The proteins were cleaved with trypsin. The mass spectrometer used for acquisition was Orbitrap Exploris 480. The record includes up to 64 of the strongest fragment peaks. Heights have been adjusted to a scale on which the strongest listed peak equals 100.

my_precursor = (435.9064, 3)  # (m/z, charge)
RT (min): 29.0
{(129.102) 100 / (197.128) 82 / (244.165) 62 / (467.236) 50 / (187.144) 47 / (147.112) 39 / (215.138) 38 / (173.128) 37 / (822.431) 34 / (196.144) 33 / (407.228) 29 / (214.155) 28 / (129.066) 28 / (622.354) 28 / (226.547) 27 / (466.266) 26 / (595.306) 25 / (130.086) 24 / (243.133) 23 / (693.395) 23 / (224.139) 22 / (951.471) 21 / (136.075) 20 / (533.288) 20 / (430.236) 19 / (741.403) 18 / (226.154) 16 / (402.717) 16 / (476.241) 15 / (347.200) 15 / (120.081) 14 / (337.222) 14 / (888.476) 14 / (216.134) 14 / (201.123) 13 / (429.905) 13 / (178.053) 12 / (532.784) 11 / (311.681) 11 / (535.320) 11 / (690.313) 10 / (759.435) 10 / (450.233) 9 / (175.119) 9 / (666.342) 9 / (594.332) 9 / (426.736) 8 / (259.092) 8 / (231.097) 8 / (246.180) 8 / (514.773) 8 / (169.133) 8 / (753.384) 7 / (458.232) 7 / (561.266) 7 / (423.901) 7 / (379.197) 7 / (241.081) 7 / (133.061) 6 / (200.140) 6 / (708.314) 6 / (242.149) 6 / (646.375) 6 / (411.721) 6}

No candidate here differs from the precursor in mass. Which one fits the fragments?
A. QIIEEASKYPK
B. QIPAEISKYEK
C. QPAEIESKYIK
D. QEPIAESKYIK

The answer is QIIEEASKYPK, option A. Tally of matched b and y ions: 14 for A, 3 for B, 1 for C and 1 for D.

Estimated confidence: very high
Peak labels: 129.102 = y(1)-H2O+; 130.086 = y(1)-NH3+; 136.075 = imm. Y; 147.112 = y(1)+; 214.155 = a(2)+; 215.138 = int. IE-CO; 216.134 = int. SK; 224.139 = b(2)-H2O+; 226.154 = y(2)-H2O+; 231.097 = int. EE-CO; 241.081 = int. EE-H2O; 242.149 = b(2)+; 243.133 = int. IE; 244.165 = y(2)+; 259.092 = int. EE; 311.681 = y(5)++; 337.222 = b(3)-H2O+; 347.200 = y(6)++; 379.197 = int. SKY; 402.717 = y(7)-H2O++; 407.228 = y(3)+; 411.721 = y(7)++; 429.905 = prec-H2O+++; 430.236 = prec-H2O+++ iso1; 450.233 = int. ASKY; 466.266 = b(4)-H2O+; 467.236 = y(8)-H2O++; 476.241 = y(8)++; 532.784 = y(9)++; 535.320 = y(4)+; 595.306 = b(5)-H2O+; 622.354 = y(5)+; 666.342 = b(6)-H2O+; 693.395 = y(6)+; 822.431 = y(7)+; 951.471 = y(8)+